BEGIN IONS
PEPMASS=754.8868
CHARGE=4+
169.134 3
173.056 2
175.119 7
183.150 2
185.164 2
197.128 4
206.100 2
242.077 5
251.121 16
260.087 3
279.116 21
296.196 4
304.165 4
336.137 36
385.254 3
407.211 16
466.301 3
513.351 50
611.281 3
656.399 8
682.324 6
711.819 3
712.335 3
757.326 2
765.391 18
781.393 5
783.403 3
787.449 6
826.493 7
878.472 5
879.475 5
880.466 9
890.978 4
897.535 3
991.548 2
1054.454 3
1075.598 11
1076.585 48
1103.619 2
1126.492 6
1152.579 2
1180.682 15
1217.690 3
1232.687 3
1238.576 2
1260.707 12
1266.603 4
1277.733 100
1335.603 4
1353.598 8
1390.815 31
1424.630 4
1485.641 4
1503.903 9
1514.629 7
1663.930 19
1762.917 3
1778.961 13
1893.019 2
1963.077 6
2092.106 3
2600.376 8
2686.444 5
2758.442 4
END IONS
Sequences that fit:
- DGSASGTTLLEALDC[+57.0215]ILPPTRPTDKPLR and a sodium ion in place of a proton (+21.982 Da), position not fixed by the fragments	0.90
Matched peaks: [(1277.73, "y11"), (513.35, "y4"), (1390.82, "y12"), (1663.93, "y14"), (1180.68, "y10"), (1778.96, "y15"), (1260.71, "y11-NH3"), (1503.90, "y13"), (1353.60, "b14"), (175.12, "y1"), (1963.08, "y17"), (2686.44, "y24"), (242.08, "b3-H2O"), (1335.60, "b14-H2O"), (1054.45, "b11"), (385.25, "y3"), (260.09, "b3"), (1238.58, "b13"), (173.06, "b2")]

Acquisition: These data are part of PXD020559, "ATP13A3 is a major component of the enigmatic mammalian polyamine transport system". Origin (species): Cricetulus griseus. Sample details: strain: CHO cells; material: cells; extract: membrane fraction. Proteolysis was carried out with trypsin. Instrument of acquisition: Q Exactive HF. Processing: isotope clusters collapsed and converted to charge 1; other peaks left as measured.